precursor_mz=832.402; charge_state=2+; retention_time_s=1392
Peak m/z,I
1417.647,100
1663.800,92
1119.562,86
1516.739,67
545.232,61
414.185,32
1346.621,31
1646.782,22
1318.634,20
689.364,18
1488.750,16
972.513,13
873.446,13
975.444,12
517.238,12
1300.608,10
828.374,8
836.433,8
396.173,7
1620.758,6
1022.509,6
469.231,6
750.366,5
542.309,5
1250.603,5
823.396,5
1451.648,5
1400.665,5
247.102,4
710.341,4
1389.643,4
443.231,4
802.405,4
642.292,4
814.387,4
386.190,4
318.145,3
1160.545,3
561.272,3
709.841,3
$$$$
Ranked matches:
1) [+26.0157]-VSSNMPWFKGWAVE - probable
Calculated monoisotopic mass: 1662.7864 Da; Backbone bonds with an ion: 10 of 13; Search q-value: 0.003; Protein match: Elongation factor 1-alpha (eef-1A.1, P53013); Location: 204-217; Neutral mass: 1662.789 Da
Peak identities: y5 at 561.272 | y6 at 689.364 | y7 at 836.433 | y8 at 1022.509 | y9 at 1119.562 | y10 at 1250.603 | b5 at 545.232 | b6 at 642.292 | b7 at 828.374 | b8 at 975.444 | b10 at 1160.545 | b11 at 1346.621 | b12 at 1417.647 | b13 at 1516.739 | b12-17 at 1400.665 | b13-17^2 at 750.366 | a11 at 1318.634 | a13 at 1488.750 | parent-18^2 at 823.396 | parent at 1663.800 | int(PWFKGW) at 802.405

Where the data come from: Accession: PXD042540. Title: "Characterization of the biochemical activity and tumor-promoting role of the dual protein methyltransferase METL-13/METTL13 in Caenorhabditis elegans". Organism of origin: Caenorhabditis elegans. Digestion was done with Glu-C.